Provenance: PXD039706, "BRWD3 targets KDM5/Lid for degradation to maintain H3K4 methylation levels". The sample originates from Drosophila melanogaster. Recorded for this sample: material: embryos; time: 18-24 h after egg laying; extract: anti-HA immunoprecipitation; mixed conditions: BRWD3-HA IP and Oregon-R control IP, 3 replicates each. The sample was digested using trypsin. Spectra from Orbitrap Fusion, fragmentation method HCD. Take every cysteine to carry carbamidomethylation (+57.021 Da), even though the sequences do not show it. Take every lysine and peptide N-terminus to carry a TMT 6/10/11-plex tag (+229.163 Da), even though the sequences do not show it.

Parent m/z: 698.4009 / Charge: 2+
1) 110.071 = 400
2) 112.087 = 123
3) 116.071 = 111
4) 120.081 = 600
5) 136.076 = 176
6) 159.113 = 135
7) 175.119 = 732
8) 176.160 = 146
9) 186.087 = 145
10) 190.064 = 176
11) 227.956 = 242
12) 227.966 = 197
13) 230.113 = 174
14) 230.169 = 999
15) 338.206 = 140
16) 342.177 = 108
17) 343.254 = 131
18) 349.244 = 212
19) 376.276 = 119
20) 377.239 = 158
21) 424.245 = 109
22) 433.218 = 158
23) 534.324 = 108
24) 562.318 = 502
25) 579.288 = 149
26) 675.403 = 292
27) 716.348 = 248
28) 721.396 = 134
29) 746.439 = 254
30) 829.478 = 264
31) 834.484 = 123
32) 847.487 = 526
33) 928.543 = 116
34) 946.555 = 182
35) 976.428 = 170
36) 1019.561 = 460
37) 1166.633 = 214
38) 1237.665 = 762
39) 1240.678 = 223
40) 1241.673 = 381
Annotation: 112.087 immonium R-NH3 | 120.081 immonium F | 175.119 y1 | 186.087 internal GQ | 230.169 intact tag | 349.244 a1 | 377.239 b1 | 433.218 y3-NH3 | 534.324 a3 | 562.318 b3 | 675.403 b4 | 721.396 y6 | 746.439 b5 | 829.478 b6-H2O | 834.484 y7 | 847.487 b6 | 928.543 b7-H2O | 946.555 b7 | 1019.561 y9
First choice: FGQLATVFQR, confident, 99%
Modifications: only the fixed ones
Chemical formula: C62[13C]4H103N16[15N]O16
Error: -0.1 ppm
Intensity explained: 57%
Bond coverage: 7 of 9
Protein match: Acetyl-CoA acetyltransferase 1, isoform A (Acat1, Q9W3N9)